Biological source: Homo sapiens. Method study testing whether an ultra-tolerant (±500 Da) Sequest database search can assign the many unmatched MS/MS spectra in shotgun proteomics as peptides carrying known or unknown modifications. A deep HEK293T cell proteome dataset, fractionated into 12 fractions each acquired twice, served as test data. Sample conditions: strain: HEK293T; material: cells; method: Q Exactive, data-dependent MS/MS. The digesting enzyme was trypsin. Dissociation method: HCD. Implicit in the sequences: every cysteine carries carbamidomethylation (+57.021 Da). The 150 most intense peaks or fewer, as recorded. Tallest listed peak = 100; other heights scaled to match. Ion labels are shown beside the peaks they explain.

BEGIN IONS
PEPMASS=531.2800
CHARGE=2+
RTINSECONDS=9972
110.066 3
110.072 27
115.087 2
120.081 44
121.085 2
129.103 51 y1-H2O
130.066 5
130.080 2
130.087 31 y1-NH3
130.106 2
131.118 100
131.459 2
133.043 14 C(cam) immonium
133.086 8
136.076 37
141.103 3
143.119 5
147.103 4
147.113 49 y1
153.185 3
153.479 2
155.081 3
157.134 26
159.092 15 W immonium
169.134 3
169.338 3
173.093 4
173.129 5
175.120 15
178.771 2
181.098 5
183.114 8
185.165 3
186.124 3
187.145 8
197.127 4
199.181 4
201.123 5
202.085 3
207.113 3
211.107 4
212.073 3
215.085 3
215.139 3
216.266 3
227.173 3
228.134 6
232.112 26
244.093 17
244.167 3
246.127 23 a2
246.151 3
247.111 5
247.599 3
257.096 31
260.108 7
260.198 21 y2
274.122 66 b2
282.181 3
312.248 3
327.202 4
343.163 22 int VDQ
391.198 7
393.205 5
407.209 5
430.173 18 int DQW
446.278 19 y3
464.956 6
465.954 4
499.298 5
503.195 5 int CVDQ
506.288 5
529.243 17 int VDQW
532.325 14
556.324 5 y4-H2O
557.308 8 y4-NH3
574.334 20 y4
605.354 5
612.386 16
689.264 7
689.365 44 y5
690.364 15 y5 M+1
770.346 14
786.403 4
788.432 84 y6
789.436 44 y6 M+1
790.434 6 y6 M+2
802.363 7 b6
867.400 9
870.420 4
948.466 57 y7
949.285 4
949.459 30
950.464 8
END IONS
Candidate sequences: {"LCVDQWLK": "high"}
Modifications: only the fixed ones | Chemical formula: C48H76N12O13S | Calculated mass: 1060.5376 Da | Share of listed intensity explained: 50% | Protein: E3 SUMO-protein ligase ZNF451 (ZNF451, Q9Y4E5) | Position in protein: 132-139 | Organism: Homo sapiens | Measured neutral mass: 1060.545 Da | Residues the ladder does not order: none